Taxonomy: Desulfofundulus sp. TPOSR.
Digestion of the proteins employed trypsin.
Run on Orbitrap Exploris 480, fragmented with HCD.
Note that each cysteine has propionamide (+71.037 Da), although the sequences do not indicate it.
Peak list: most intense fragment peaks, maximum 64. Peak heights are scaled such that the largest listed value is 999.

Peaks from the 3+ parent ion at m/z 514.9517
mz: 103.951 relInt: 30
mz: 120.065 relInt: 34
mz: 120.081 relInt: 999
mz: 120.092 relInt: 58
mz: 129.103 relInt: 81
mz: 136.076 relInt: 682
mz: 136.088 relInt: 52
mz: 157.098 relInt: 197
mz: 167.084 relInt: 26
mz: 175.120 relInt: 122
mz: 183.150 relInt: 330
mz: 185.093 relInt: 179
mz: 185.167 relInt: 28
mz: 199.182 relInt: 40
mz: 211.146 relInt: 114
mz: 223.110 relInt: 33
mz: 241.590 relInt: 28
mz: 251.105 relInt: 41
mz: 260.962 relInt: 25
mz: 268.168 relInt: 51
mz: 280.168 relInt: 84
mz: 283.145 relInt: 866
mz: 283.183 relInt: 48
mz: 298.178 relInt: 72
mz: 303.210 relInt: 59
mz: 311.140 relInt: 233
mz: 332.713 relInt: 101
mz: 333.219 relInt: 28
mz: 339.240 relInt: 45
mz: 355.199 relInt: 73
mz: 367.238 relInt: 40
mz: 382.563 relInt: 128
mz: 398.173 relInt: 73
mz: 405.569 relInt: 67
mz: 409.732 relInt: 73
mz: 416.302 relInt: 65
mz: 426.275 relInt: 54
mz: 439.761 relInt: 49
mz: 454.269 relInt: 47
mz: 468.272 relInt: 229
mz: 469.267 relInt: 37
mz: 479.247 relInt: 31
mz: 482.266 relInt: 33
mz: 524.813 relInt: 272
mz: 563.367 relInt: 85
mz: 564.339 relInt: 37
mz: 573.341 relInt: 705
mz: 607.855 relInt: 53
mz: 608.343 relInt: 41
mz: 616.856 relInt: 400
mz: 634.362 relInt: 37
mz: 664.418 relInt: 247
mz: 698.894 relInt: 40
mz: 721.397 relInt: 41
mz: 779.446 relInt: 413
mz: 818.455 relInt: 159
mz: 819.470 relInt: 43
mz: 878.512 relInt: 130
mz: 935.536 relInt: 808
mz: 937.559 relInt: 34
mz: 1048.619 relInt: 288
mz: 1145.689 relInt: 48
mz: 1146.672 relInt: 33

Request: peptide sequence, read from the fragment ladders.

Precursor m/z = 514.9517, charge = 3+, neutral mass = 1541.833 Da.

In the y series, reading runs from the C-terminus and begins at water plus a proton (19.018):
y1 175.120: +156.102 = R
y3 416.302: +241.182 = tentatively K + L/I, order unknown
y4 563.367: +147.065 = F
y5 664.418: +101.051 = T
y6 779.446: +115.028 = D
y7 878.512: +99.066 = V
y8 935.536: +57.024 = G
y9 1048.619: +113.083 = L/I
From the last y ion up to MH+: 494.22 = residues not identified by this step

Here is the b series, read from the N-terminus and starting from a proton (1.007):
b2 311.140: +310.133 = tentatively F + Y, order unknown
b3 398.173: +87.033 = S

Across the two ladders, b 398.173 to the complement of y 1048.619: 97.06 = P

These steps get as far as <310.133>SPLGVDTF<241.182>R, leaving the gaps open. Read L as L or I.

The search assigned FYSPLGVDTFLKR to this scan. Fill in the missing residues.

310.133 = FY (calculated 310.132)
241.182 = LK (calculated 241.179)
Its calculated mass is 1541.824 Da, and the precursor gives 1541.833.

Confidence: 99%
Fragment annotation:
m/z 120.081: F immonium
m/z 129.103: int(GV-CO)
m/z 136.076: Y immonium
m/z 157.098: int(GV)
m/z 167.084: int(SP-H2O)
m/z 175.120: y1+
m/z 183.150: int(PL-CO)
m/z 185.093: int(SP)
m/z 211.146: int(PL)
m/z 223.110: int(YS-CO)
m/z 251.105: int(YS)
m/z 268.168: int(PLG)
m/z 280.168: int(SPL-H2O)
m/z 283.145: a2+
m/z 298.178: int(SPL)
m/z 311.140: b2+
m/z 332.713: y5++
m/z 355.199: int(SPLG)
m/z 367.238: int(PLGV)
m/z 382.563: y10+++
m/z 398.173: b3+
m/z 416.302: y3+
m/z 439.761: y7++
m/z 468.272: y8++
m/z 482.266: int(PLGVD)
m/z 524.813: y9++
m/z 563.367: y4+
m/z 564.339: y10-H2O++
m/z 573.341: y10++
m/z 607.855: y11-H2O++
m/z 608.343: y11-NH3++
m/z 616.856: y11++
m/z 664.418: y5+
m/z 779.446: y6+
m/z 878.512: y7+
m/z 935.536: y8+
m/z 1048.619: y9+